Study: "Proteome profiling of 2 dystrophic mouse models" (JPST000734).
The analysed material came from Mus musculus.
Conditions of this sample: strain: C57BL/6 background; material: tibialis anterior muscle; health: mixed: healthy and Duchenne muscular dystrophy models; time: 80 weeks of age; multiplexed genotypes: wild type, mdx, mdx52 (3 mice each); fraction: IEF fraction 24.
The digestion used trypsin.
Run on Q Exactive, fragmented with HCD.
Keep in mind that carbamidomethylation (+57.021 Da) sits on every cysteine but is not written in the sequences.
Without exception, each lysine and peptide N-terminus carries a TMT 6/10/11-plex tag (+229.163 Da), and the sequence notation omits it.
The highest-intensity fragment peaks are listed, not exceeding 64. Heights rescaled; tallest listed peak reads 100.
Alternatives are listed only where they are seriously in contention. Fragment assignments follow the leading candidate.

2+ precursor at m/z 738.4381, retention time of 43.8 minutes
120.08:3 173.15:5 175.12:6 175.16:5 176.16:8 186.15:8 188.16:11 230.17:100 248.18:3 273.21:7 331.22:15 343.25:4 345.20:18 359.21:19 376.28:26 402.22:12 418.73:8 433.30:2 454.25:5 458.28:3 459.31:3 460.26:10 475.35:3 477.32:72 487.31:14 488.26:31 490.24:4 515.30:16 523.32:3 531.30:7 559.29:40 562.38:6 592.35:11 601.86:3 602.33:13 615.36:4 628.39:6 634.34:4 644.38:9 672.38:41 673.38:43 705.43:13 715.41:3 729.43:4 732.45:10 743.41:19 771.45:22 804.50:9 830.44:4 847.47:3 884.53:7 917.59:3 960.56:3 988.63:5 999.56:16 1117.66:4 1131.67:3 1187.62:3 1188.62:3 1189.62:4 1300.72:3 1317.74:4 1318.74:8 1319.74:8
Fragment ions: 376.28 y1; 477.32 y2; 592.35 y3; 705.43 y4; 804.50 y5; 917.59 y6; 988.63 y7; 1117.66 y8; 359.21 b1; 488.26 b2; 559.29 b3; 672.38 b4; 771.45 b5; 884.53 b6; 999.56 b7; 459.31 y2-H2O; 331.22 a1; 460.26 a2; 531.30 a3; 644.38 a4; 729.43 p-H2O^2; 230.17 cleaved tag
Peptide call: EEALVLDTK (prob. 0.99)
Formula: C60[13C]8H116N12[15N]2O21 | Calculated mass: 1474.8649 Da | Mass error: -2.2 ppm | Explained intensity: 60% | Backbone bonds with an ion: 8 of 8 | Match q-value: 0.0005 | From protein: Protein unc-45 homolog B (Unc45b, Q8CGY6) | Species: Mus musculus